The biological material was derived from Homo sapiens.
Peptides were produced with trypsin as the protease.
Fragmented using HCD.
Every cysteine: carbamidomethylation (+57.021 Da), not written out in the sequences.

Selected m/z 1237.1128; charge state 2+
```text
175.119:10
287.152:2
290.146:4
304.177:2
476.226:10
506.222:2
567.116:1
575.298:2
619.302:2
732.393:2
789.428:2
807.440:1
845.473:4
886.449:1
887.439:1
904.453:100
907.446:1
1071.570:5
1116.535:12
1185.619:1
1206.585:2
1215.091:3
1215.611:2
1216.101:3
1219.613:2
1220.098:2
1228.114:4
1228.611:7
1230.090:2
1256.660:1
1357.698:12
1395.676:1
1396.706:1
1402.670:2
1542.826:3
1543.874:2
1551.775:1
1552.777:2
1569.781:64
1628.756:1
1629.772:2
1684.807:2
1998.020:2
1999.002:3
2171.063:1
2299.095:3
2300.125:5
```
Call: FRGDVTLDPDTANPELILSEDR (confidence 99%)
Modified residues: none | Precursor mass error: -0.9 ppm | Explained intensity: 89% | Bond coverage: 15 of 21 | Taxon: Homo sapiens | Neutral mass: 2472.211 Da | Order not fixed by the main ion series: F1-R2, G3-D4, T6-L7, P9-D10, P14-E15, S19-E20
Explained peaks:
mz,ion
904.453,b8
1569.781,y14
1357.698,y12
1116.535,b10
175.119,y1
476.226,b4
1228.611,p-NH3 2+
1071.570,y9
1228.114,p-H2O 2+
290.146,y2
845.473,y7
2299.095,b21
304.177,b2
619.302,y5
1684.807,y15
287.152,b2-NH3
506.222,y4
789.428,b7
1552.777,y14-H2O 13C
1998.020,y18
1629.772,b15 13C
575.298,b5
732.393,y6
1402.670,b13
1185.619,y10
887.439,b8-NH3
1256.660,y11
1628.756,b15
1551.775,y14-H2O
886.449,b8-H2O